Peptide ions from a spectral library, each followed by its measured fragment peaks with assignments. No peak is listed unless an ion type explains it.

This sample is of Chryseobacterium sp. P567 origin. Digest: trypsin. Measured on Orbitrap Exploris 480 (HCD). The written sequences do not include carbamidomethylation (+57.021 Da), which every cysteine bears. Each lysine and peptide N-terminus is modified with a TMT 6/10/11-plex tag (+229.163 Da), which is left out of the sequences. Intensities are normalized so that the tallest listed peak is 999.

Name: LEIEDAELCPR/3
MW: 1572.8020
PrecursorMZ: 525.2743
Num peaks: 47
133.043 373 imm(C(cam))
158.092 37 y_1-NH3
159.076 127 int DA-CO
173.092 56 int AE-CO
175.119 185 y_1
187.071 79 int DA
201.087 65 int AE
215.139 42 int EI-CO
216.605 28 y_3++
225.124 23 int EI-H2O
227.066 90 int ED-H2O
230.170 187 cleaved tag
243.134 25 int EI
245.077 67 int ED
255.145 268 y_2-NH3
272.172 371 y_2
274.122 50 int LC
315.260 52 a_1
316.114 55 int EDA
343.254 193 b_1
358.162 21 int IED
415.176 86 y_3-NH3
432.202 436 y_3
444.302 102 a_2
472.297 999 b_2
545.286 818 y_4
557.385 125 a_3
567.371 51 b_3-H2O
585.381 618 b_3
656.317 104 y_5-H2O
674.329 436 y_5
686.429 59 a_4
714.423 270 b_4
727.357 21 y_6-H2O
745.366 250 y_6
811.442 40 b_5-H2O
829.449 720 b_5
842.385 22 y_7-H2O
860.392 255 y_7
872.488 21 a_6
882.477 20 b_6-H2O
900.487 161 b_6
971.428 25 y_8-H2O
989.440 37 y_8
1001.530 34 a_7
1011.524 25 b_7-H2O
1029.530 116 b_7
Probability correct: 99%

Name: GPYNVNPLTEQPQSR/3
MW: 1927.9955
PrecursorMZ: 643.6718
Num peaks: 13
136.076 223 imm(Y)
230.170 721 cleaved tag
287.192 600 b_1
470.236 100 y_4-NH3
487.262 361 y_4
547.308 277 b_3
661.350 999 b_4
732.426 121 a_5
760.418 322 b_5
845.408 555 y_7
874.459 443 b_6
958.494 155 y_8
1055.547 510 y_9
Probability correct: 99%

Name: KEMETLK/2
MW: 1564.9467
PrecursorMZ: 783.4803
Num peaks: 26
230.170 999 cleaved tag
376.276 524 y_1
488.781 43 b_4++
489.360 164 y_2
539.304 94 b_5++
559.432 94 a_1
587.428 371 b_1
590.407 286 y_3
595.847 46 b_6++
688.477 80 a_2
716.470 265 b_2
719.452 128 y_4
774.475 272 prec-H2O++
819.517 39 a_3
847.510 125 b_3
850.490 239 y_5
948.557 75 a_4
961.527 47 y_6-H2O
976.552 368 b_4
979.531 320 y_6
1049.607 64 a_5
1059.589 41 b_5-H2O
1077.600 262 b_5
1162.687 79 a_6
1172.672 43 b_6-H2O
1190.683 267 b_6
Probability correct: 99%